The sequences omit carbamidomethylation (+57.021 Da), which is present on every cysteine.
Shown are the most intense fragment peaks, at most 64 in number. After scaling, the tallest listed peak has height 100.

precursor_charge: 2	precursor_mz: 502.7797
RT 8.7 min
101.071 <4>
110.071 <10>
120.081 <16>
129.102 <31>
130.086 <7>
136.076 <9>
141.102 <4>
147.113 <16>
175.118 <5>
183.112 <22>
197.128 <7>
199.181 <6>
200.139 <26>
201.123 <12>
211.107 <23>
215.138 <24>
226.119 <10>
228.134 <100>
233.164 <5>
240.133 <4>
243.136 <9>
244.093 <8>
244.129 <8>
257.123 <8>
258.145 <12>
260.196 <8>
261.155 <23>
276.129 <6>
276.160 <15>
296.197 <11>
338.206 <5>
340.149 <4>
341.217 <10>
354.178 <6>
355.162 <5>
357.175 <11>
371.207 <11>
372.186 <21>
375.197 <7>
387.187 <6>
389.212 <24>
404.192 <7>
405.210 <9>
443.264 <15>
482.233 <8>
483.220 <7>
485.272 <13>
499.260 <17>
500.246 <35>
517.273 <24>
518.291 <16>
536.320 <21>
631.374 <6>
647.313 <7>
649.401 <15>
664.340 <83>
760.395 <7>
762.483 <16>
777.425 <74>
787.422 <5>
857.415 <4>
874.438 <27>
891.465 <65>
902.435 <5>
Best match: INLFQQNK (prob. 99%)
Chemical formula: C45H73N13O13; Calculated mass: 1003.5451 Da; Explained intensity: 63%; Bonds covered: 7 of 7; Precursor neutral mass: 1003.545 Da; Order not shown by the fragments: none
Ions assigned:
- y1 +K, 147.11
- y2 +N, 261.16
- y3 +Q, 389.21
- y4 +Q, 517.27
- y5 +F, 664.34
- y6 +L, 777.43
- y7 +N, 891.47
- b2 +IN, 228.13
- b3 +L, 341.22
- y1-H2O, 129.10
- y1-NH3, 130.09
- y2-NH3, 244.13
- y3-NH3, 372.19
- y4-H2O, 499.26
- y4-NH3, 500.25
- y5-NH3, 647.31
- y6-NH3, 760.40
- y7-NH3, 874.44
- b2-NH3, 211.11
- a2, 200.14
- int QQ, 257.12
- int FQQ, 404.19
- Imm-Q, 101.07
- Imm-F, 120.08

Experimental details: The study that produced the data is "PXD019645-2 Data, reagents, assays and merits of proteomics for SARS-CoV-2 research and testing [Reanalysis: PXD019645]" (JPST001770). Digested with trypsin. Tandem mass spectra were obtained on Orbitrap Fusion Lumos.